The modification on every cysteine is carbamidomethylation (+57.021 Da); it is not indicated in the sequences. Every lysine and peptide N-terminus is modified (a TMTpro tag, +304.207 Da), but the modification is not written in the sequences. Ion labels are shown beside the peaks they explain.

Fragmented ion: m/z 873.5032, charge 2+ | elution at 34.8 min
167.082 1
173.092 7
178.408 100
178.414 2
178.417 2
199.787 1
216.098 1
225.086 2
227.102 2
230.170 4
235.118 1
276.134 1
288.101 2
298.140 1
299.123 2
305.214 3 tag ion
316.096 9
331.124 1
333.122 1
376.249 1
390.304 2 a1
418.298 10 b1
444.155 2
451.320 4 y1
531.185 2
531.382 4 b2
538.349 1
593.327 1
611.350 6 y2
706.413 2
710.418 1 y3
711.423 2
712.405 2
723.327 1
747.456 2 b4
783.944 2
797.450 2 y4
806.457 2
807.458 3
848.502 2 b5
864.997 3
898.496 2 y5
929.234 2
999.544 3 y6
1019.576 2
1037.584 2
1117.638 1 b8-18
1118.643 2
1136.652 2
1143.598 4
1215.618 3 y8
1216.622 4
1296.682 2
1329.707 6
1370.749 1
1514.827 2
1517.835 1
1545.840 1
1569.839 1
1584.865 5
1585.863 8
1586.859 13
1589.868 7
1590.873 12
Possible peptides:
1) LISETTSVCK, near certain
Bonds covered: 8 of 9 | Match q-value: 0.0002 | Taxon: Homo sapiens | Measured neutral mass: 1744.992 Da | Order taken from the database: S3-E4

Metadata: Organism of origin: Homo sapiens. The sample: strain: HCT116; material: cell lysate; extract: soluble fraction after 48-58 °C heat gradient; multiplexed treatments: water control, O-acetyl-ADP-ribose, ADP-ribose, nicotinamide, NAD, AMP (1 mM each). Proteins were subjected to digestion with trypsin. Setup: Orbitrap Fusion Lumos, HCD.